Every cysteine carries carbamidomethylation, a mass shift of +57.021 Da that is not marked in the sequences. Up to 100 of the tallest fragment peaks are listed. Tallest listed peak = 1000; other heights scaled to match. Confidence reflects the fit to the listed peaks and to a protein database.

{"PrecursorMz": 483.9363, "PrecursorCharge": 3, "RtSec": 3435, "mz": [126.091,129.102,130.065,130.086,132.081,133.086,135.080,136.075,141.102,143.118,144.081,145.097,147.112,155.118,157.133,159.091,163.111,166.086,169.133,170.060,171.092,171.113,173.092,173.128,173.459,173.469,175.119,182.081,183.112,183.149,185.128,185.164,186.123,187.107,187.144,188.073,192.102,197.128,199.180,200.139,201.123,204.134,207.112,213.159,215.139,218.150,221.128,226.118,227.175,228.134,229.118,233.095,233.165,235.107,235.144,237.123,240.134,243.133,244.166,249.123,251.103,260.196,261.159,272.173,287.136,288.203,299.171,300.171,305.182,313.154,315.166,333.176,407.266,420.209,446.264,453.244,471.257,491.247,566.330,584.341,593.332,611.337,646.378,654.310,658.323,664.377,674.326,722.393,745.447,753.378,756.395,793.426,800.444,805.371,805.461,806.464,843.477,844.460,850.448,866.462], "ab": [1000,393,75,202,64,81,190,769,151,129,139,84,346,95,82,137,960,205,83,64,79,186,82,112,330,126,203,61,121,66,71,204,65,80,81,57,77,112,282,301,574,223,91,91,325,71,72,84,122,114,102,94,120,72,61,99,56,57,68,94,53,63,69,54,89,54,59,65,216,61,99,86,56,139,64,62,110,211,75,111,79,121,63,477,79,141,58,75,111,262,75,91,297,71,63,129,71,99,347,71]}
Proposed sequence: TANIALLVYADGTK 98%
Modified residues: none
Elemental formula: C65H108N16O21
Monoisotopic mass: 1448.7875 Da
Precursor mass error: -0.3 ppm
Neutral mass: 1448.787 Da
Order not fixed by the main ion series: T1-A2, I4-A5, G12-T13
Annotated peaks:
m/z 129.102: y1-H2O
m/z 130.086: y1-NH3
m/z 136.075: immonium Y
m/z 145.097: a2
m/z 147.112: y1
m/z 173.092: b2
m/z 237.123: y5-H2O 2+
m/z 287.136: b3
m/z 299.171: internal ANI
m/z 305.182: y3
m/z 420.209: y4
m/z 453.244: b5-H2O
m/z 471.257: b5
m/z 491.247: y5
m/z 566.330: b6-H2O
m/z 584.341: b6
m/z 654.310: y6
m/z 753.378: y7
m/z 866.462: y8

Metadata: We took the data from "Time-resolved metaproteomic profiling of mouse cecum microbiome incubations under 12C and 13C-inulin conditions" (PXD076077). Cecal microbial cells incubated anaerobically at 37 °C in 10-fold diluted Gifu medium with 4 g/l inulin or U-13C-inulin; proteins trypsin-digested; label-free DDA LC-MS/MS on Orbitrap Fusion. The digesting enzyme was trypsin. Instrument and fragmentation method: Orbitrap Fusion, HCD.